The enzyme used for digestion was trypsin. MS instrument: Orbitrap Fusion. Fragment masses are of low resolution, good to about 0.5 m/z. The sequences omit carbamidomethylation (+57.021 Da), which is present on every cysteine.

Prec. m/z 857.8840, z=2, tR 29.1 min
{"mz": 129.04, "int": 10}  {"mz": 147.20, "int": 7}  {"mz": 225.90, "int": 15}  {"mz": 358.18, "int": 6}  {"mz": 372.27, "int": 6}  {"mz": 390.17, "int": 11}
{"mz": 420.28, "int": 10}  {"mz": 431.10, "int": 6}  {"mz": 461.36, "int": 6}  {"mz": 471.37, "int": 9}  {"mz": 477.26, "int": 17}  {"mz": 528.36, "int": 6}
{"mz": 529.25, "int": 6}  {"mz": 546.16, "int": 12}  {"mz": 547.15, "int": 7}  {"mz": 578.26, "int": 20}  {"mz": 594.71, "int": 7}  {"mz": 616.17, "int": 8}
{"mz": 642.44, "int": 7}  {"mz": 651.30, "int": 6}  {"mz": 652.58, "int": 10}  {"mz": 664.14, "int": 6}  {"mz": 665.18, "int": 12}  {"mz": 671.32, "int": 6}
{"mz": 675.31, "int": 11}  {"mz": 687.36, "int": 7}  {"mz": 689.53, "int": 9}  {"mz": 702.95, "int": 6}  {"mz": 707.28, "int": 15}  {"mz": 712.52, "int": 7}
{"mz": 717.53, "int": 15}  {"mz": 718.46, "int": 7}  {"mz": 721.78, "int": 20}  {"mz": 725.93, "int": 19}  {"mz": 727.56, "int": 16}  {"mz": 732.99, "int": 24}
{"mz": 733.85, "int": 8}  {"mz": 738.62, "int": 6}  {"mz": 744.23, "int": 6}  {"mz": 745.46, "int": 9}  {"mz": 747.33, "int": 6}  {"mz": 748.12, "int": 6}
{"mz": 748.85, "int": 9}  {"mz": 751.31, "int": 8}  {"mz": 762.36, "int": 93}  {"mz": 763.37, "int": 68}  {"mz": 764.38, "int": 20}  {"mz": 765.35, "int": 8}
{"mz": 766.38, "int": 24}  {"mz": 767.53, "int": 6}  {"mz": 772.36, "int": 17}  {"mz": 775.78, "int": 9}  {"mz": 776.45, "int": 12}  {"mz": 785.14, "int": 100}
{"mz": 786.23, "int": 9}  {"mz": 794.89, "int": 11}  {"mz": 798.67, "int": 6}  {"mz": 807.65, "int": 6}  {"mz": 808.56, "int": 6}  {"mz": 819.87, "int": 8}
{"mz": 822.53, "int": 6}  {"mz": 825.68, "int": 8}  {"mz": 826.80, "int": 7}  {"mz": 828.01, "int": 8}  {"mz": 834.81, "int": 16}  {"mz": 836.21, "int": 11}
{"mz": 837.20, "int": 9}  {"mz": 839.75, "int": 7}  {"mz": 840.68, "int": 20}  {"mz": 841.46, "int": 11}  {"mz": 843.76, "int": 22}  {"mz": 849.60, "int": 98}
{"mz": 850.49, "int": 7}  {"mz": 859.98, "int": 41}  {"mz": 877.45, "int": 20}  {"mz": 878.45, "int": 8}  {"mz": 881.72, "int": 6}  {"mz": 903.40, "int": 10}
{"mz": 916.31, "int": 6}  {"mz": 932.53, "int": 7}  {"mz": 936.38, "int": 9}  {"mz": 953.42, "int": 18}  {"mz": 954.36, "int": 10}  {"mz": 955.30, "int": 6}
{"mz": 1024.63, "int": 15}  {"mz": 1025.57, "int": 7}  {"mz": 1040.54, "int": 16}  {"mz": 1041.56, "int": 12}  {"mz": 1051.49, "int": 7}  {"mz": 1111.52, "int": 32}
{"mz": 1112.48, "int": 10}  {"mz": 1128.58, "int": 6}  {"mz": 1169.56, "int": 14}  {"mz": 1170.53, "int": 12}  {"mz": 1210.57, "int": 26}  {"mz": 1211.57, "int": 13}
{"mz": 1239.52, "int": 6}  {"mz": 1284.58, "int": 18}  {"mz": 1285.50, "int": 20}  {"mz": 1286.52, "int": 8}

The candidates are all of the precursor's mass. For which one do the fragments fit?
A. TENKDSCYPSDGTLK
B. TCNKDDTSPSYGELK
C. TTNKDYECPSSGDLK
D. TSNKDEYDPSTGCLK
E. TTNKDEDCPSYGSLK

D

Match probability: 0.99
Assigned peaks:
147.20	y1
420.28	y3
477.26	y4
578.26	y5
762.36	y7
877.45	y8
1040.54	y9
1169.56	y10
1284.58	y11
546.16	b5
675.31	b6
953.42	b8
785.14	b14++
129.04	y1-H2O
528.36	b5-H2O
529.25	b5-NH3
936.38	b8-NH3
1210.57	a11
878.45	y8 iso1
954.36	b8 iso1
1041.56	y9 iso1
1170.53	y10 iso1